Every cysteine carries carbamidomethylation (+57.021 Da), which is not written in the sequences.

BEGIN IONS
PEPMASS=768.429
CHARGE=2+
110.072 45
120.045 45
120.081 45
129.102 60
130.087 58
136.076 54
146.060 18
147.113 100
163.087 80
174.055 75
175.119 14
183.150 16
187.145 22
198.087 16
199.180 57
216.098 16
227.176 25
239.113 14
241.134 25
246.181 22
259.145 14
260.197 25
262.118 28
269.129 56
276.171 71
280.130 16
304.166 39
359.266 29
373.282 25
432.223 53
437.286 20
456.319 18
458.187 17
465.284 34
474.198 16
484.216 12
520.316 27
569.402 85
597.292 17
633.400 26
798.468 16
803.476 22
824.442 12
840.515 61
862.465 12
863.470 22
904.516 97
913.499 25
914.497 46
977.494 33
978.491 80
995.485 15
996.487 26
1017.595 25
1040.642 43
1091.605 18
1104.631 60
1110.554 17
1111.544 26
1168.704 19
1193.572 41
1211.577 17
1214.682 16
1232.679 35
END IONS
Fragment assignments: 129.102 [y1-H2O] | 130.087 [y1-NH3] | 147.113 [y1] | 163.087 [a1] | 246.181 [y2] | 276.171 [a2] | 304.166 [b2] | 359.266 [y3] | 432.223 [b3] | 569.402 [y5] | 803.476 [y7] | 840.515 [y8-CH4SO] | 904.516 [y8] | 1017.595 [y9] | 1104.631 [y10] | 1214.682 [y11-H2O] | 1232.679 [y11]
ID: W[Trp->Kynurenin]LQSITSM[Oxidation]PILVK
Assignment confidence: highly likely, 90%
Modified residues: oxidation to kynurenine on W1 and oxidation on M8; Molecular formula: C70H118N16O20S; Calculated monoisotopic mass: 1534.8429 Da; Explained intensity: 41%; Backbone bonds with an ion: 9 of 12; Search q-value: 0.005; Species: Brachypodium distachyon; Observed mass: 1534.843 Da; Order taken from the database: W1-L2, S7-M8, P9-I10

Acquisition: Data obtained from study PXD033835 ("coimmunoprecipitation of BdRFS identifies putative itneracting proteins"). Organism of origin: Brachypodium distachyon. Proteins were subjected to digestion with trypsin. MS instrument: Q Exactive HF. The peak lists were processed by MaxQuant, which moves fragments of known charge to their 1+ m/z.